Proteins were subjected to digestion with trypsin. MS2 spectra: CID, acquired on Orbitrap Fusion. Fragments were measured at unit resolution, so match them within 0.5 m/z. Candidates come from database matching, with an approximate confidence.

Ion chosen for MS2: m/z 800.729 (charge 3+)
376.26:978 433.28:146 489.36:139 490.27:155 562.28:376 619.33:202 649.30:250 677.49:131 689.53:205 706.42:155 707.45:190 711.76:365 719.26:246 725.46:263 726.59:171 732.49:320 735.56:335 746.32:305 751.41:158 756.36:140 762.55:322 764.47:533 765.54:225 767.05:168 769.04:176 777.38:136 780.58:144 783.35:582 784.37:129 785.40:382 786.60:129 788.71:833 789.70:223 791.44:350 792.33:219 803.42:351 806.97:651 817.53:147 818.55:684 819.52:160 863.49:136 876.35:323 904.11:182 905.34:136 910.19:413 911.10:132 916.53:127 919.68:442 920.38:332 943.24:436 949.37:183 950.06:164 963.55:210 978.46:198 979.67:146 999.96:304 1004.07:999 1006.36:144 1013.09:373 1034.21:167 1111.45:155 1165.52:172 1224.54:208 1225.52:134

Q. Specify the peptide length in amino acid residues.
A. 16 residues in total.

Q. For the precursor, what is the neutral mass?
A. Applying (m/z − 1.00728) × 3 yields 2399.165 Da.

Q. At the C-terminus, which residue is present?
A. Lysine (K)

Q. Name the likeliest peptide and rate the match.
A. [TMT6plex]-FLELAC[Carbamidomethyl]DSQEDVDSWK[TMT6plex] (99%)

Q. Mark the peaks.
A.
y1 376.26
b2 490.27
y2 562.28
b3 619.33
y3 649.30
b10²⁺ 711.76
y10²⁺ 719.26
b4 732.49
y4 764.47
y4 M+1 765.54
b5-H2O 785.40
b5 803.42
y5 863.49
b13²⁺ 876.35
b14²⁺ 920.38
b6 963.55
y6 978.46
b15²⁺ 1013.09
b8 1165.52

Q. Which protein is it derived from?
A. Dynamin-3 (DNM3, Q9UQ16), residues 608 to 623.

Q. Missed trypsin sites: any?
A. Missed cleavages: none.

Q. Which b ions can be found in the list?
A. b2, b3, b4, b5, b6, b8, b10, b13, b14 and b15.

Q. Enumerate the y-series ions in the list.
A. y1, y2, y3, y4, y5, y6 and y10.